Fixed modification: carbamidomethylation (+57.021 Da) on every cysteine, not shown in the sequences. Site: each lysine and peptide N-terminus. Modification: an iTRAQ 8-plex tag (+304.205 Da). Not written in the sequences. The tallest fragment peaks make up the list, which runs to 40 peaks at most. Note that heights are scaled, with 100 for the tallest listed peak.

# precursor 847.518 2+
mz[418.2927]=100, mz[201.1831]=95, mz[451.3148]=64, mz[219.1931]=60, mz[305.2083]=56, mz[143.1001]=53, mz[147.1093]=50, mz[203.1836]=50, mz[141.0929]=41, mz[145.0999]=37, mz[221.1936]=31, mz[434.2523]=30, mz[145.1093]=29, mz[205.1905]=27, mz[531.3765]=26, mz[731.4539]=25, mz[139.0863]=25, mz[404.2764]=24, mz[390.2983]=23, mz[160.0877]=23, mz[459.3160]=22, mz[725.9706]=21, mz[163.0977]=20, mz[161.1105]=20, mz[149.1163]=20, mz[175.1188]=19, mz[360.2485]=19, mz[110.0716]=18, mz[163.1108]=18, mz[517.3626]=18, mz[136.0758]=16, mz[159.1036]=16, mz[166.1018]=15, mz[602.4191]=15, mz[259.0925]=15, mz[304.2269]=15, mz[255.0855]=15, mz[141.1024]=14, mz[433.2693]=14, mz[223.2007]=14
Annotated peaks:
451.3148  y_1 +K
418.2927  b_1 +L
531.3765  b_2 +L
602.4191  b_3 +A
731.4539  b_4 +E
390.2983  a_1
305.2083  intact tag
Candidate peptides:
1. LLAELAEAQK: 0.75
Observed mass: 1693.021 Da

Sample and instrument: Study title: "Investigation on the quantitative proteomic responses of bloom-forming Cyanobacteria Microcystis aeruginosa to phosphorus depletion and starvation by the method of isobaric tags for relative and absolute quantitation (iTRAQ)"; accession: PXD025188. Source organism: Microcystis aeruginosa. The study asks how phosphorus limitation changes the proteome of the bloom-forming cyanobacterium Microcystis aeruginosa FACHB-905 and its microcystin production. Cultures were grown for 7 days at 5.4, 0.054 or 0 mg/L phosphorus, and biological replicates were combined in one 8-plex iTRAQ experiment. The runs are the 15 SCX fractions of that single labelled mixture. Cells ground in liquid nitrogen, TCA/acetone precipitation, SDT lysis, FASP trypsin digestion, 8-plex iTRAQ labelling, pooled, SCX fractionation into 15 fractions, C18 nanoLC-MS/MS (60 min) on Q Exactive, positive mode, top-10 HCD. Conditions of this sample: strain: FACHB-905; material: cells; medium: BG-11 with varied phosphorus; time: 7 days; mixed conditions: phosphorus 5.4 mg/L (2 replicates), 0.054 mg/L (3 replicates), 0 mg/L (3 replicates); fraction: SCX fraction 6. The protein sample was treated with trypsin for digestion. The instrument was Q Exactive HF, and the fragmentation method was HCD.